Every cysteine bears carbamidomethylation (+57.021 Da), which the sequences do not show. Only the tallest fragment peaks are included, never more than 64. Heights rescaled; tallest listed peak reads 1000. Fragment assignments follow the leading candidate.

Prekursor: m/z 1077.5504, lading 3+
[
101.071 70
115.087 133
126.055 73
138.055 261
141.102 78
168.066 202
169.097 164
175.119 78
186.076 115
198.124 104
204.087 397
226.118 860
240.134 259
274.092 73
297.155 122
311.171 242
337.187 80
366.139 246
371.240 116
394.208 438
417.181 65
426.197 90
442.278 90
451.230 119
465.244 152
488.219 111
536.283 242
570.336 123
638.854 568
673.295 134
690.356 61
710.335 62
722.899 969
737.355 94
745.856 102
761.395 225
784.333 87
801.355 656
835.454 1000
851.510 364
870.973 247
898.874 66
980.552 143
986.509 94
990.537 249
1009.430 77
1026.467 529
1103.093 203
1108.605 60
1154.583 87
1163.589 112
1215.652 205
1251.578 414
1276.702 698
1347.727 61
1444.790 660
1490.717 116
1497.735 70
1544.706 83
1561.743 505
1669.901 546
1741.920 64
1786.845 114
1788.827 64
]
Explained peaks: y1 +R at 175.119, y3 +PV at 371.240, y4 +A at 442.278, y5 +Q at 570.336, y8 +PAI at 851.510, y9 +E at 980.552, y10 +Q at 1108.605, y12 +PA at 1276.702, y12^2+ at 638.854, y13 +A at 1347.727, y14 +P at 1444.790, y14^2+ at 722.899, y16 +PQ at 1669.901, y16^2+ at 835.454, y17^2+ +A at 870.973, y20^2+ +PAA at 990.537, y22^2+ +PQ at 1103.093, y24^2+ +PQ at 1215.652, b4 at 417.181, b5 +A at 488.219, b7 +GQ at 673.295, b8 +Q at 801.355, b10 +PQ at 1026.467, b12 +PQ at 1251.578, b15 +PAA at 1490.717, b16 +A at 1561.743, b18 +PQ at 1786.845, b8-64 at 737.355, b8-17 at 784.333, b16-64 at 1497.735, b16-17 at 1544.706, internal-PA-28 at 141.102, internal-PA at 169.097, internal-QP-28 at 198.124, internal-QP at 226.118, internal-PAA at 240.134, internal-QPA at 297.155, internal-PAAA at 311.171, internal-PAPA at 337.187, internal-PQPA at 394.208, internal-PAQE at 426.197, internal-QPQP at 451.230, internal-PQPAA at 465.244, internal-PQPAAA at 536.283, imm. Q at 101.071
Shortlist:
1. PTM(ox)AAGQQPQPQPAAAPQPAPAQEPAIQAPVR | 99%
Chemical formula: C140H224N42O44S
Calculated monoisotopic mass: 3229.6302 Da
Intensity explained: 83%
Bond coverage: 18 of 31

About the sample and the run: The sample derives from Homo sapiens. Recorded for this sample: material: cells; strain: 143B.TK- and its rho0 derivative (mixed); method: SILAC labelling, Q Exactive; silac mix: rho0 cells versus parental 143B.TK- cells. Proteolysis: trypsin. Acquired with HCD fragmentation.